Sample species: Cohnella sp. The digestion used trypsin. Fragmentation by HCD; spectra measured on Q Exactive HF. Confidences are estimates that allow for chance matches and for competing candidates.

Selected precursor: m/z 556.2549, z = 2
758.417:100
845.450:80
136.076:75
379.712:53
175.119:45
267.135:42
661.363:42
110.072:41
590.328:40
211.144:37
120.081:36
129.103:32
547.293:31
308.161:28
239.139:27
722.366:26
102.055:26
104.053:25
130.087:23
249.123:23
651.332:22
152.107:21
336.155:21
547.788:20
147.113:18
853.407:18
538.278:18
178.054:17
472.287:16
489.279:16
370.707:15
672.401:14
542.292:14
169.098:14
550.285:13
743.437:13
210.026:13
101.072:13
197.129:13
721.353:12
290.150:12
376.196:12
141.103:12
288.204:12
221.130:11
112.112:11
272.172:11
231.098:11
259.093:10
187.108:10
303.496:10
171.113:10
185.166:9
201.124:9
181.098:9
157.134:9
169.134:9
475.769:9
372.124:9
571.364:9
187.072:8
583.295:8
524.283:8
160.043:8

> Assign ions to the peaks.
m/z 175.12: y_1 +R
m/z 288.20: y_2 +L
m/z 550.29: y_4 +MM
m/z 651.33: y_5 +T
m/z 722.37: y_6 +A
m/z 853.41: y_7 +M
m/z 259.09: b_2 +EE
m/z 267.14: y_4-17^2
m/z 372.12: b_3-18
m/z 102.06: a_1
m/z 231.10: a_2
m/z 104.05: immonium M

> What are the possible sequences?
{"EEMATMMLR": "99%"}

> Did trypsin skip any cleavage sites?
No.

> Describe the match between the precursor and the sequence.
We calculate m/z 556.2509, so the error is +7.3 ppm.

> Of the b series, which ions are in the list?
b2.

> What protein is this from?
Ig-like domain-containing protein (KB449_35610, A0ABT6TTX6, Cohnella hashimotonis), residues 1367 to 1375.